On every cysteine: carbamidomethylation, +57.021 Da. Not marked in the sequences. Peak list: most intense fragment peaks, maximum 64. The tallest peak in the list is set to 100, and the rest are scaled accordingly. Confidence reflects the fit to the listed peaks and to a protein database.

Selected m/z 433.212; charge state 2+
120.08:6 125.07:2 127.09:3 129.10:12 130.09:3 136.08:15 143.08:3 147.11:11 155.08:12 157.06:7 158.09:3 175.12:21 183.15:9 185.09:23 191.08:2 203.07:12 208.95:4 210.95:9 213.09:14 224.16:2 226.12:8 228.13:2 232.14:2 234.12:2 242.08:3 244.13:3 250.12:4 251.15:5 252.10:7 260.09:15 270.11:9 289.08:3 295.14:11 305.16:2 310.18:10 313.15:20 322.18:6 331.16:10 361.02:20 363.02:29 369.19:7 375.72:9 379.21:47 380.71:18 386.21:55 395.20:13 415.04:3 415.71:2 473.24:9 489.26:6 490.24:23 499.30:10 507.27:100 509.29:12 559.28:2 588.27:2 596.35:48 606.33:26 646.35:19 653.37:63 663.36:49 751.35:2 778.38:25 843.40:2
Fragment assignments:
y1: 175.12
y2: 322.18
y3: 379.21
y4: 507.27
y5: 606.33
y6: 663.36
y7: 778.38
b2: 203.07
b3: 260.09
y1-NH3: 158.09
y2-NH3: 305.16
y4-H2O: 489.26
y4-NH3: 490.24
b3-H2O: 242.08
imm. F: 120.08
Peptide: SN[Deamidated]GVQGFR
Chance of being right: 0.99
Other candidates: none
PTMs: deamidation on N2
Molecular formula: C36H56N12O13
Intensity explained: 38%
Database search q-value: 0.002
Neutral mass: 864.409 Da
Residues the ladder does not order: none

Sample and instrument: The study's record names Spodoptera frugiperda and Trichoplusia ni. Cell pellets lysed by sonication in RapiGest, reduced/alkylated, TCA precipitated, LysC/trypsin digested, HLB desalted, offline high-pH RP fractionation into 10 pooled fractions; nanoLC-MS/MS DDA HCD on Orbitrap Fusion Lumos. Experimental condition: strain: High Five; material: cells; extract: tryptic peptides, high pH reversed-phase prefractionated; method: MaxQuant Andromeda peak list, HCD FTMS. Digestion of the proteins employed trypsin. Charge deconvolution was applied to those fragments whose charge was readable.